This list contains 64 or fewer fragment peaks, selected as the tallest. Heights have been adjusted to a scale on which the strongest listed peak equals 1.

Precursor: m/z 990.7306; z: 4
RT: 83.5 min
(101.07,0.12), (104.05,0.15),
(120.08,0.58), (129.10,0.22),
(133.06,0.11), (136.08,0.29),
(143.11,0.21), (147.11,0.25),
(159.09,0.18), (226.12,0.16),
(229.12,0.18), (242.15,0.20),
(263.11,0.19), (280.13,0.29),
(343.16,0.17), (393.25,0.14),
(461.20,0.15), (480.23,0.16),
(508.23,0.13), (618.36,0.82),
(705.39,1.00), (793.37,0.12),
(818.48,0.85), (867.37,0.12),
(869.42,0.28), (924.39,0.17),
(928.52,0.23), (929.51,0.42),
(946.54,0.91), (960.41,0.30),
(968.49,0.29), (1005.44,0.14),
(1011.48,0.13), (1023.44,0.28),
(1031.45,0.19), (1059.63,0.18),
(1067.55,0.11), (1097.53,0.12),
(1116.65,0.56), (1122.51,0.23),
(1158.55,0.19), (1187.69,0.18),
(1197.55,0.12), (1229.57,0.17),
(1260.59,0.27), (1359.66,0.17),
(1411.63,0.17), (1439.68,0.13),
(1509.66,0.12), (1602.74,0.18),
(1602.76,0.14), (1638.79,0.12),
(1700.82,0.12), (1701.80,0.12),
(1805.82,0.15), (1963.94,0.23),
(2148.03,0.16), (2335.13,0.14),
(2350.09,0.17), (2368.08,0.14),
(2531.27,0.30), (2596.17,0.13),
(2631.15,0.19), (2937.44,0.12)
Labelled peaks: 101.07 imm Q | 104.05 imm M | 120.08 imm F | 136.08 imm Y | 393.25 y3 | 480.23 a5 | 508.23 b5 | 618.36 y5 | 705.39 y6 | 818.48 y7 | 924.39 b9 | 928.52 y8-H2O | 929.51 y8-NH3 | 946.54 y8 | 1005.44 b10-H2O | 1023.44 b10 | 1059.63 y9 | 1116.65 y10 | 1122.51 b11 | 1187.69 y11 | 1411.63 b14 | 2531.27 y24-H2O | 2631.15 b25 | 2937.44 y28
Best match: GVMGYTEDAVVSSDFLGDTHSSIFDAAAGIQLSPQFVK, probable
PTMs: none
Formula: C176H267N43O59S
Calculated mass: 3958.8935 Da
Error: -0.1 ppm
Matched intensity: 54%
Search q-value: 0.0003
Observed mass: 3958.893 Da
Order not fixed by the main ion series: G1-Y5, T6-A9, S12-D14, F15-D25, P34-Q35, F36-K38

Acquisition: The peptides come from proteins digested with trypsin.